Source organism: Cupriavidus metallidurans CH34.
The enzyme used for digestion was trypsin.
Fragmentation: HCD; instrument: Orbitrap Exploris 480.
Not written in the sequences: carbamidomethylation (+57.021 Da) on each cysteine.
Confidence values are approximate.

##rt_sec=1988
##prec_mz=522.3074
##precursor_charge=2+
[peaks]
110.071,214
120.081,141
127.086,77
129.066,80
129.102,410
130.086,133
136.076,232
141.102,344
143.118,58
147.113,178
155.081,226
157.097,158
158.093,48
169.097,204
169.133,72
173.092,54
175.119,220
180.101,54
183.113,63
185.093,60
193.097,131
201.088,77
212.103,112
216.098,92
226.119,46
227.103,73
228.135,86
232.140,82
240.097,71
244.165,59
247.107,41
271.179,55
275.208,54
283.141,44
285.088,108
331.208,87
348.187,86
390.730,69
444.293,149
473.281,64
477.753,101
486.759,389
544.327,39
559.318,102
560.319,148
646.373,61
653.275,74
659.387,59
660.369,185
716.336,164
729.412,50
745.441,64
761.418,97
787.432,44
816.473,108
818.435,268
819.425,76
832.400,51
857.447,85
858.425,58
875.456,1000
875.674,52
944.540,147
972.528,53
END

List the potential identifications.
VGAAVEELKK
ID confidence: 99%
Also possible: none close

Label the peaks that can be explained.
129.102 is a2; 130.086 is y1-NH3; 147.113 is y1; 157.097 is b2; 228.135 is b3; 275.208 is y2; 646.373 is y5; 745.441 is y6; 816.473 is y7; 944.540 is y9

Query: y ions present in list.
y1, y2, y5, y6, y7 and y9.

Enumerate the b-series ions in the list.
b2 and b3.